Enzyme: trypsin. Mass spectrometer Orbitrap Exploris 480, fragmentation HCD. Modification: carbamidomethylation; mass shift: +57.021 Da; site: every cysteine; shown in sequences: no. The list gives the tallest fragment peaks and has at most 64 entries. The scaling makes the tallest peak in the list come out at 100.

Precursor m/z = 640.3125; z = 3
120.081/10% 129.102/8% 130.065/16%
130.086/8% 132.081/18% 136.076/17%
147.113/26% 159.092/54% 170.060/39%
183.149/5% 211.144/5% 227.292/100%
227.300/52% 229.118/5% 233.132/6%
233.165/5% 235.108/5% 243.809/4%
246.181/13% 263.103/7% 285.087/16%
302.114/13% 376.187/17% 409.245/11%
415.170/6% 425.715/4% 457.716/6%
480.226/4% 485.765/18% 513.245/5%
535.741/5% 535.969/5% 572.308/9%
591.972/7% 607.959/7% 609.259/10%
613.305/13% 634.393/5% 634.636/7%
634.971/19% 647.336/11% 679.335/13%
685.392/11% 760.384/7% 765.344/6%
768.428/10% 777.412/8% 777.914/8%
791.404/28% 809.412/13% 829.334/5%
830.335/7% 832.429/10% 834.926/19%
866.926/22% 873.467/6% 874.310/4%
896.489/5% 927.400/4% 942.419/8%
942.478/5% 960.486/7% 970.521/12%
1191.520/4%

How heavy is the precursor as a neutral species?
1917.916 Da, obtained as 3 × (m/z − 1.00728).

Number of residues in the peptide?
14 amino acid residues.

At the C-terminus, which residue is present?
K = lysine.

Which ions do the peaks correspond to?
  120.081 F immonium
  129.102 y1-H2O
  130.086 y1-NH3
  136.076 Y immonium
  147.113 y1
  159.092 W immonium
  246.181 y2
  302.114 b2
  376.187 int(DFI)
  409.245 y3
  480.226 b7²⁺
  513.245 int(DFIH)
  535.741 b8-NH3²⁺
  572.308 y4
  609.259 b9-NH3²⁺
  634.636 precursor-NH3³⁺
  647.336 y10-CH4SO²⁺
  679.335 y10²⁺
  685.392 y5
  768.428 y6-CH4SO
  777.412 y12-CH4SO²⁺
  777.914 y12-CH4SO²⁺ M+1
  809.412 y12²⁺
  832.429 y6
  834.926 y13-CH4SO²⁺
  866.926 y13²⁺
  896.489 y7-CH4SO
  960.486 y7

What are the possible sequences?
WDFIHM[Oxidation]IQM[Oxidation]LYYVK
Match confidence: very strong

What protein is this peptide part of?
Histamine N-methyltransferase (HNMT, P50135), residues 136 to 149.